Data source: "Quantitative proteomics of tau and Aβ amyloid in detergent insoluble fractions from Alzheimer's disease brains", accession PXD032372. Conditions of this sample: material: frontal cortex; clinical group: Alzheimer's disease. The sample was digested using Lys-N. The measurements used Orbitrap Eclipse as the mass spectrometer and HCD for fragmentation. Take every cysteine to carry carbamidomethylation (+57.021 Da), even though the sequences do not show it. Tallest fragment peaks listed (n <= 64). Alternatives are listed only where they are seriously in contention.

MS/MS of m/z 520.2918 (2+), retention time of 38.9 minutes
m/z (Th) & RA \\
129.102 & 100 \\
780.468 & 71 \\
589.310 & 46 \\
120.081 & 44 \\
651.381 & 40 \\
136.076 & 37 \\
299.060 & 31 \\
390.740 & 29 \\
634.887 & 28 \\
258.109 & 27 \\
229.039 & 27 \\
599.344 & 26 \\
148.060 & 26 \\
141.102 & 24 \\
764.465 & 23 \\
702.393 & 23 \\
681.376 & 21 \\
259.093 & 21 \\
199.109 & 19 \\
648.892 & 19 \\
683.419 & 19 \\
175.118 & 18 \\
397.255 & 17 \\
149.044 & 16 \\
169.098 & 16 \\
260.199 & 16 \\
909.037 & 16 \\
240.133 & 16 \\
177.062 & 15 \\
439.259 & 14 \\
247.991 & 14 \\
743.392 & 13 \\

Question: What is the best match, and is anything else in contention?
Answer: KTNPPLIQE
P(correct): 98%

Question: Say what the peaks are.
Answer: 148.060 y1 | 599.344 y5 | 651.381 b6 | 764.465 b7 | 258.109 y2-H2O | 259.093 y2-NH3

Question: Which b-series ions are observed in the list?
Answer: b6 and b7.

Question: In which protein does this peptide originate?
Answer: Eukaryotic translation initiation factor 4 gamma 2 (EIF4G2, P78344), residues 520 to 528.